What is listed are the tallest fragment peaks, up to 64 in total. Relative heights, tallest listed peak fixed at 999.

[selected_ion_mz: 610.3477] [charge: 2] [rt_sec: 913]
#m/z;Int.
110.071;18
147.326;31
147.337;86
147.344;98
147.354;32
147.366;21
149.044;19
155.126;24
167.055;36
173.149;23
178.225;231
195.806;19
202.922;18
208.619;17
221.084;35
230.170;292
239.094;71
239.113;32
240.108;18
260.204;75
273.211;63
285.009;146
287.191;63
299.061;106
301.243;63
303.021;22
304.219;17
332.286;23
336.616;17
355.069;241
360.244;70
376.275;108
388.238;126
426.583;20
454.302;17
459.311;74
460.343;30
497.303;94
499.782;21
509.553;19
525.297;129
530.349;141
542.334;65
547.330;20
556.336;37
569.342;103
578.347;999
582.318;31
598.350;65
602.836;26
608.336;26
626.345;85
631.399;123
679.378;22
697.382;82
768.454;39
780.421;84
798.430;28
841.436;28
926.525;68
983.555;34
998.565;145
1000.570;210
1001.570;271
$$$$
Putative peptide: (+229.16)-GTHTAM(+15.99)K(+229.16) (0.99)
Theoretical neutral mass: 1218.6796 Da
Explained intensity: 49%
Backbone bonds with an ion: 6 of 6
Taxon: Rattus norvegicus
Observed mass: 1218.681 Da
Order not fixed by the main ion series: none
Labelled peaks: Imm-H 110.071, whole tag 230.170, b1 287.191, a2 360.244, y1 376.275, b2 388.238, y2-CH4SO 459.311, a3 497.303, b3 525.297, y3-CH4SO 530.349, parent-CH4SO^2 578.347, a4 598.350, b4-H2O 608.336, b4 626.345, y4-CH4SO 631.399, b5 697.382, y5-CH4SO 768.454, b6-CH4SO 780.421

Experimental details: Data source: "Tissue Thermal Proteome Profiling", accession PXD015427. The sample was obtained from Rattus norvegicus. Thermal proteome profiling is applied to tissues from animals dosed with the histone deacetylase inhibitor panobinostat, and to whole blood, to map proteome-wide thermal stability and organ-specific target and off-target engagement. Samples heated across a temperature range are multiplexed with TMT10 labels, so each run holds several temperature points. Proteins were digested with trypsin. The instrument in this experiment was Q Exactive; ions were fragmented by HCD.